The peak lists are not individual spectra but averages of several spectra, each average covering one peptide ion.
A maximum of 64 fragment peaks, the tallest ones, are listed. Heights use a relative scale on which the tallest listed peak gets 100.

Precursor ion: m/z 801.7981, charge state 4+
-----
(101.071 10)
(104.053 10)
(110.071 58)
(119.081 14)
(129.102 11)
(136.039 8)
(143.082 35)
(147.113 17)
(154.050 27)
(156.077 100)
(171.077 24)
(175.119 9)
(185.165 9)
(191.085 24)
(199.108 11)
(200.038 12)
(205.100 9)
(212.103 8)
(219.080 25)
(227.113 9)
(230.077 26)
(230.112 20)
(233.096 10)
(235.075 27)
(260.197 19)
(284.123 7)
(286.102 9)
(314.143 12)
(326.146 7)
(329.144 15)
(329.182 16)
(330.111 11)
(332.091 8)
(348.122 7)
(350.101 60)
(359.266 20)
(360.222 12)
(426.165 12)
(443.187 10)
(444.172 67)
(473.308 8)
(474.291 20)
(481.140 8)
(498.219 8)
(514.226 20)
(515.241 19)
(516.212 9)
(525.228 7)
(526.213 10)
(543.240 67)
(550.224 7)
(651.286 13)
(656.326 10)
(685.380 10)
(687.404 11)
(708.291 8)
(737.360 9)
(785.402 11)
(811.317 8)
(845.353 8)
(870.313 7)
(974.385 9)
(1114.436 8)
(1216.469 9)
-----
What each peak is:
* 156.077 = y1 +H
* 227.113 = y2 +A
* 314.143 = y3 +S
* 443.187 = y4 +E
* 514.226 = y5 +A
* 651.286 = y6 +H
* 326.146 = y6^2+
* 235.075 = b2 +SM(+15.99)
* 350.101 = b3 +D
* 481.140 = b4 +M
* 171.077 = b2-CH4SO
* 286.102 = b3-CH4SO
* 332.091 = b3-H2O
* 284.123 = int. PEG
* 330.111 = int. DMT-H2O
* 348.122 = int. DMT
* 550.224 = int. PEGEH
* 101.071 = imm Q
* 104.053 = imm M
* 110.071 = imm H
ID: SM(+15.99)DMTQPEGEHSAHEGMEGM(+15.99)DM(+15.99)SHAESAH
Assignment confidence: 35%
Runners-up: SM(+15.99)DMTQPEGEHSAHEGM(+15.99)EGM(+15.99)DMSHAESAH 25%; SM(+15.99)DMTQPEGEHSAHEGM(+15.99)EGMDM(+15.99)SHAESAH 25%
The peaks do not settle the modification site.
Taxon: Escherichia coli

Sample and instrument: Organism of origin: Escherichia coli. Fragmentation mode: HCD.